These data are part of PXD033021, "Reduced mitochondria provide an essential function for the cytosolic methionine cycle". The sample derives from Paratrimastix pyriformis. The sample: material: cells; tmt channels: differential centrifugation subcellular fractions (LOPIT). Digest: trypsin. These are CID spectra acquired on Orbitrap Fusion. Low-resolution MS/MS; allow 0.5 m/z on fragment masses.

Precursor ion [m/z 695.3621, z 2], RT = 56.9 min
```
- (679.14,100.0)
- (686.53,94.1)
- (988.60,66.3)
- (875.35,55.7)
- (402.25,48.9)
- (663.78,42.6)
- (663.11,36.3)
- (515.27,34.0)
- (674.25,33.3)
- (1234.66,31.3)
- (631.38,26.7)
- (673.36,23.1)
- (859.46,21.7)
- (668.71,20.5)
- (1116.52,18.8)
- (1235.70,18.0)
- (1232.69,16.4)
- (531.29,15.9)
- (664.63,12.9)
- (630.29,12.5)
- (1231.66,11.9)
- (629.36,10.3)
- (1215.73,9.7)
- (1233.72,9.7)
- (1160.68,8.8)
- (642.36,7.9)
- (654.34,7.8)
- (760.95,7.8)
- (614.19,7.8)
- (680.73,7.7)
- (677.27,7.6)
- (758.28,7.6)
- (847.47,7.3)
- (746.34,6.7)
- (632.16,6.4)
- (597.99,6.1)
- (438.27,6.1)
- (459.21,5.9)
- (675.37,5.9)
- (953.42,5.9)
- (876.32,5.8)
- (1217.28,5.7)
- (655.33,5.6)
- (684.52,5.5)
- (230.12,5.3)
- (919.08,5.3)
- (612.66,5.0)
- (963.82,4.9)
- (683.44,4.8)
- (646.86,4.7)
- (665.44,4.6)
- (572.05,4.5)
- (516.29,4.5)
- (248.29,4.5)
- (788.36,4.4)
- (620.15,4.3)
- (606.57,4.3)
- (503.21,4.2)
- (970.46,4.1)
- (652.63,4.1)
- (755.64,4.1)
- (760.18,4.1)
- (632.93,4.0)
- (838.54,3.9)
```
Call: (+229.16)-GDETNEIQVR
ID confidence: 0.99
Runners-up: none close
PTMs: a TMT 6/10/11-plex tag on the N-terminus
Calculated mass: 1388.7099 Da
Explained intensity: 40%
Cleavages seen: 6 of 9
Measured neutral mass: 1388.710 Da
Stretches of unproven order: G1-D2, T4-N5, I7-Q8
Peak identities: 402.25 (y3 or b2); 503.21 (a3); 515.27 (y4); 516.29 (y4 iso1); 531.29 (b3); 686.53 (parent-H2O++); 746.34 (b5); 847.47 (a6); 859.46 (y7); 875.35 (b6); 876.32 (b6 iso1); 988.60 (y8); 1116.52 (b8); 1215.73 (b9)